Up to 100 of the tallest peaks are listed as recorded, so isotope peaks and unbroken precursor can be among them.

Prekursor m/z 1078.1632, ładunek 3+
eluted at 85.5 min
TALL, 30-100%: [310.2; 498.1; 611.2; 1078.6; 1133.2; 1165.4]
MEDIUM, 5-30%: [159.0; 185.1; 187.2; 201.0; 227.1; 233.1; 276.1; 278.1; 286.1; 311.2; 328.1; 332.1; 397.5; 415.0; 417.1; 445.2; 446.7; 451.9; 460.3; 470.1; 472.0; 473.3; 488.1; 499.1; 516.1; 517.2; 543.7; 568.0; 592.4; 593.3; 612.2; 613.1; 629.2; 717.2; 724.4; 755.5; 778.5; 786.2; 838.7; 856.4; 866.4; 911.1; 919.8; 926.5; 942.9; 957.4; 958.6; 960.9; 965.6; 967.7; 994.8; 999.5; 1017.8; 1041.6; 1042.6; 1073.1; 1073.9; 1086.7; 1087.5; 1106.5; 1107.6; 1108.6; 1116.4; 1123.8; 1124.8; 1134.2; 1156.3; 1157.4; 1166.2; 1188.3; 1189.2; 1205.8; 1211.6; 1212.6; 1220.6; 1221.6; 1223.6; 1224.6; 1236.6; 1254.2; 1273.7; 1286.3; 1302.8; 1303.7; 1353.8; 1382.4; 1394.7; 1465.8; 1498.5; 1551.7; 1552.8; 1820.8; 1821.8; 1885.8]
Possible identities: {"[+27.9949]-C[+57.0215]PETLFQPSFIGM[+15.9949]ESAGIHETTYNSIMK": "85%"}
Chemical formula: C141H214N34O47S3
Calculated mass: 3231.4563 Da
Matched intensity: 41%
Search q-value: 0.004
Neutral mass: 3231.468 Da
Residues the ladder does not order: C1-P2, F6-Q7, G12-E14, S15-I18, T22-Y23, N24-I26, M27-K28
Ion assignments: y21++ at 1165.4, b4-H2O+ at 498.1, b5-H2O+ at 611.2, b4+ at 516.1, b4-H2O+ 13C at 499.1, b3+ at 415.0, y10+ at 1223.6, b21++ at 1189.2, y23++ at 1302.8, y2+ at 278.1, y14+ at 1551.7, b5-H2O+ 13C at 612.2, b5+ at 629.2, y18++ at 999.5, y10+ 13C at 1224.6, a4+ at 488.1, b4+ 13C at 517.2, y8+ at 957.4, y20++ at 1116.4, y7+ at 856.4, y8+ 13C at 958.6, y17++ at 942.9, b2+ at 286.1, b19++ at 1073.9, y19++ at 1073.1, y4-H2O+ at 460.3, y5+ at 592.4, y9++ at 543.7

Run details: In terms of species, the sample is from Homo sapiens. Proteolysis was carried out with trypsin. Fragmentation was carried out by HCD, with Orbitrap Fusion Lumos as the instrument. MS2 resolution: low (0.5 m/z tolerance).